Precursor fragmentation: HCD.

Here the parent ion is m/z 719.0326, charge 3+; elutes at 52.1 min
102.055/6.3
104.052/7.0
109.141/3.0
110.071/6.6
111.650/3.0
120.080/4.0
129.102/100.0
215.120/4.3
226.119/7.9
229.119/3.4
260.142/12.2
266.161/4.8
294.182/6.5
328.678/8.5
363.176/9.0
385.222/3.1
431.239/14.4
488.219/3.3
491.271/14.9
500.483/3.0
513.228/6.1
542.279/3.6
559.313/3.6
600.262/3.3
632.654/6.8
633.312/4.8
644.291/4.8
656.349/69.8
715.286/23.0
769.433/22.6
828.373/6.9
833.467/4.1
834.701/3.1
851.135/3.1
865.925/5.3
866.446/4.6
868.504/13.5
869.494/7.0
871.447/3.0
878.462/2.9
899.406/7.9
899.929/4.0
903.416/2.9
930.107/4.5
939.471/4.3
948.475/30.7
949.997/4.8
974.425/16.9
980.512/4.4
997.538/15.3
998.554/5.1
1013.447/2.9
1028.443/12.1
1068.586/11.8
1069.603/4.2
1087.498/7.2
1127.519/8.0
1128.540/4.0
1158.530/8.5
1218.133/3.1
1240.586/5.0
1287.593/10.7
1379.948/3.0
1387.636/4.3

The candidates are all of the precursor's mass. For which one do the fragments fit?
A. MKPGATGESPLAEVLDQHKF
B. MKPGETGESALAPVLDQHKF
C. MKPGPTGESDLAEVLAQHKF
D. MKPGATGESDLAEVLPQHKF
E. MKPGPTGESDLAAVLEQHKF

MKPGATGESDLAEVLPQHKF, candidate D. b and y ion matches: 5 for A, 5 for B, 5 for C, 17 for D and 5 for E.

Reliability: secure
Fragment matches: 294.182 y(2)+, 431.239 y(3)+, 656.349 y(5)+, 328.678 y(5)++, 769.433 y(6)+, 385.222 y(6)++, 868.504 y(7)+, 997.538 y(8)+, 1068.586 y(9)+, 871.447 y(16)++, 948.475 y(18)++, 632.654 y(18)+++, 260.142 b(2)+, 974.425 b(10)+, 1087.498 b(11)+, 1158.530 b(12)+, 1287.593 b(13)+, 644.291 b(13)++, 542.279 y(4)-NH3+, 980.512 y(8)-NH3+, 939.471 y(18)-H2O++, 226.119 PQ internal, 229.119 DL internal, 266.161 HK internal, 363.176 PQH internal, 491.271 PQHK internal, 513.228 PGATGE internal, 102.055 imm E, 104.052 imm M, 110.071 imm H, 120.080 imm F